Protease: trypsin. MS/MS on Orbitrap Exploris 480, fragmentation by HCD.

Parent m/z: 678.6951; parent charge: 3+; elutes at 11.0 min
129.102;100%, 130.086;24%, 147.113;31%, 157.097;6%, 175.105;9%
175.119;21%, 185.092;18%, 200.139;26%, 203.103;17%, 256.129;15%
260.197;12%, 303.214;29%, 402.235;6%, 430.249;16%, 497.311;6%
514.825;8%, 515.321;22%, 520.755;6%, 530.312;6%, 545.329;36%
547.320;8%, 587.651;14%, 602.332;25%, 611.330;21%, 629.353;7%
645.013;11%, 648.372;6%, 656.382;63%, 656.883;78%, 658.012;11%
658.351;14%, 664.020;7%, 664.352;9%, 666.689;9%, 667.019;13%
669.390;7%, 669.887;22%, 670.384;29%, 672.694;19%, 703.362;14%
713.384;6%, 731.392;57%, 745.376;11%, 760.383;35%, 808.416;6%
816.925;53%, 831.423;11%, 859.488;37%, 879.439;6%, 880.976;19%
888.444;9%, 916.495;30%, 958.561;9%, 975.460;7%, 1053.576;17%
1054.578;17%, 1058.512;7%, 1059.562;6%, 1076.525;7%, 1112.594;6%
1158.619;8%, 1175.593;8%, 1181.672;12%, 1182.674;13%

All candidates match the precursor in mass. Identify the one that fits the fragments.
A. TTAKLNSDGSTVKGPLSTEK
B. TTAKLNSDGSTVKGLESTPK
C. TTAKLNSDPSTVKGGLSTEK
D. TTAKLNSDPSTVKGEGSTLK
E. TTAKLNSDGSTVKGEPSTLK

It is E, TTAKLNSDGSTVKGEPSTLK. Number of matched b and y ions: 21 for A, 21 for B, 12 for C, 13 for D and 23 for E.

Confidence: firm, 99%
Annotated peaks:
147.11 y1
260.20 y2
545.33 y5
731.39 y7
859.49 y8
430.25 y8^2
958.56 y9
530.31 y10^2
602.33 y12^2
703.36 y14^2
760.38 y15^2
816.93 y16^2
880.98 y17^2
587.65 y17^3
916.50 y18^2
611.33 y18^3
645.01 y19^3
203.10 b2
402.24 b4
515.32 b5
629.35 b6
831.42 b8
888.44 b9
1076.53 b11
1175.59 b12
745.38 b15^2
129.10 y1-18
130.09 y1-17
713.38 y7-18
808.42 y16-17^2
185.09 b2-18
256.13 b3-18
497.31 b5-18
1058.51 b11-18
879.44 b18-17^2
175.11 a2
672.69 precursor-18^3
200.14 int. AK